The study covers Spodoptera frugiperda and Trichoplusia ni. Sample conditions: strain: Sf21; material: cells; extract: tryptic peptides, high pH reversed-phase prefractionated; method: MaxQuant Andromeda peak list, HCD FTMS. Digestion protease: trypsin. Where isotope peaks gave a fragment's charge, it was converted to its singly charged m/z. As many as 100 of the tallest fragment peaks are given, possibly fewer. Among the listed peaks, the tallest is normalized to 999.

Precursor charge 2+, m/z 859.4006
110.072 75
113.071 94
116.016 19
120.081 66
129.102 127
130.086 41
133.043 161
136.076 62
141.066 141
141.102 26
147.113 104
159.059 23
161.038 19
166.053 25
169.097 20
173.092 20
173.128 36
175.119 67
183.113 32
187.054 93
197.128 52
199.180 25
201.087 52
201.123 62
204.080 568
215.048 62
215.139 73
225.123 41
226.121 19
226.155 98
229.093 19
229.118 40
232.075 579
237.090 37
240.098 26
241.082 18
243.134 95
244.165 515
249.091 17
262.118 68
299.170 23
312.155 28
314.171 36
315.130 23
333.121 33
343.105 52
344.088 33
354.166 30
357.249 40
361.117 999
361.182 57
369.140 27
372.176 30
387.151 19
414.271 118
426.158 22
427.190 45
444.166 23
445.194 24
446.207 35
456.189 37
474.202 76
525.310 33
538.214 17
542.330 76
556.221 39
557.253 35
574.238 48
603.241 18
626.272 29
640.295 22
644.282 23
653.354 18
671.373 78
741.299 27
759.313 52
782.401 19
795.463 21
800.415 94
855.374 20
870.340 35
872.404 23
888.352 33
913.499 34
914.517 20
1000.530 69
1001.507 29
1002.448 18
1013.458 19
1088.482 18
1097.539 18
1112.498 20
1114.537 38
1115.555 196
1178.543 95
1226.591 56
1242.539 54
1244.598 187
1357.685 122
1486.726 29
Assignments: y1-H2O = 129.102, y1-NH3 = 130.086, a1 = 133.043, y1 = 147.113, int(AE-CO) = 173.092, int(SL-CO) = 173.128, int(SL-H2O) = 183.113, int(AE) = 201.087, int(SL) = 201.123, a2 = 204.080, int(EL-CO) = 215.139, int(EL-H2O) = 225.123, y2-H2O = 226.155, b2 = 232.075, int(EL) = 243.134, y2 = 244.165, int(QGL) = 299.170, int(AEL) = 314.171, int(EQG) = 315.130, a3 = 333.121, b3-H2O = 343.105, int(ELE-H2O) = 354.166, y3 = 357.249, b3 = 361.117, int(EEQ-H2O) = 369.140, int(ELE) = 372.176, int(EEQ) = 387.151, y4 = 414.271, int(LEDS) = 445.194, a4 = 446.207, b4-H2O = 456.189, b4 = 474.202, y5 = 542.330, b5 = 603.241, y6 = 671.373, y7-H2O = 782.401, y7 = 800.415, y8 = 913.499, y9 = 1000.530, y10-H2O = 1097.539, y10 = 1115.555, y11-H2O = 1226.591, y11 = 1244.598, y12 = 1357.685, y13 = 1486.726
Peptide call: C[Carbamidomethyl]AELEDSLEEQGLPK (firm)
PTMs: carbamidomethylation on C1; Chemical formula: C71H116N18O29S; Theoretical neutral mass: 1716.7876 Da; Backbone bonds with an ion: 13 of 14; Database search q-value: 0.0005; Neutral mass: 1716.787 Da; Order not shown by the fragments: C1-A2